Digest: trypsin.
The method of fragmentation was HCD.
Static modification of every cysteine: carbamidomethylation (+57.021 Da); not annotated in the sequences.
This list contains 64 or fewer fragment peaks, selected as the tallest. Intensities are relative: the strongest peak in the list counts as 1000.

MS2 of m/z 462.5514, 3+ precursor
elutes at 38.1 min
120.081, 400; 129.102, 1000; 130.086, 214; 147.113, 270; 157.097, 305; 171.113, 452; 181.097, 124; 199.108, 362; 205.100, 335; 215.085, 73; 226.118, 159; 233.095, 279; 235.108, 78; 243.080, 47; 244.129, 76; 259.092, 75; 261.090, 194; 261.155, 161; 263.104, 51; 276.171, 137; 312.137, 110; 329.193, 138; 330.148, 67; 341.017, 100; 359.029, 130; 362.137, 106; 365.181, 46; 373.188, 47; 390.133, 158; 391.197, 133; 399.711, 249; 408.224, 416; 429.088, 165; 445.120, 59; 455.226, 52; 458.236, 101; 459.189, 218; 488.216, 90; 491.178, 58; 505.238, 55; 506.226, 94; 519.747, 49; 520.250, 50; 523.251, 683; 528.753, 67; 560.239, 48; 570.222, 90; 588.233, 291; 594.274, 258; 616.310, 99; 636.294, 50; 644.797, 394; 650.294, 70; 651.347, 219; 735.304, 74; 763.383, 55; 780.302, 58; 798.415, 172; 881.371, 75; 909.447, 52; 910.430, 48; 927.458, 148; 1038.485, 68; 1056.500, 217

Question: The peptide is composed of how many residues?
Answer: Residues: 11.

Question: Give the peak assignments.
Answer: 120.081 -> F immonium; 129.102 -> y1-H2O; 130.086 -> y1-NH3; 147.113 -> y1; 171.113 -> a2; 181.097 -> b2-H2O; 199.108 -> b2; 205.100 -> int(TM-CO); 215.085 -> int(TM-H2O); 233.095 -> int(TM); 235.108 -> int(DF-CO); 243.080 -> int(ME-H2O); 244.129 -> y2-NH3; 259.092 -> int(EE); 261.090 -> int(ME); 261.155 -> y2; 263.104 -> int(DF); 276.171 -> int(FK); 312.137 -> b3-H2O; 330.148 -> b3; 362.137 -> int(TME); 390.133 -> int(MEE); 391.197 -> y3-NH3; 399.711 -> y6^2; 408.224 -> y3; 455.226 -> y7-H2O^2; 459.189 -> b4; 491.178 -> int(TMEE); 505.238 -> y4-H2O; 506.226 -> y4-NH3; 519.747 -> y8-H2O^2; 520.250 -> y8-H2O^2 iso1; 523.251 -> y4; 528.753 -> y8^2; 560.239 -> a5; 570.222 -> b5-H2O; 588.233 -> b5; 594.274 -> y9^2; 644.797 -> y10^2; 651.347 -> y5; 735.304 -> b6; 798.415 -> y6; 909.447 -> y7-H2O; 910.430 -> y7-NH3; 927.458 -> y7; 1038.485 -> y8-H2O; 1056.500 -> y8

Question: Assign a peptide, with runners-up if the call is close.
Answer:
1) PTMEEFKDFNK (near certain)

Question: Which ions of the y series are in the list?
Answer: y1, y2, y3, y4, y5, y6, y7, y8, y9 and y10.

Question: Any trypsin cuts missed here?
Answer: The number of missed sites is 1: after K7.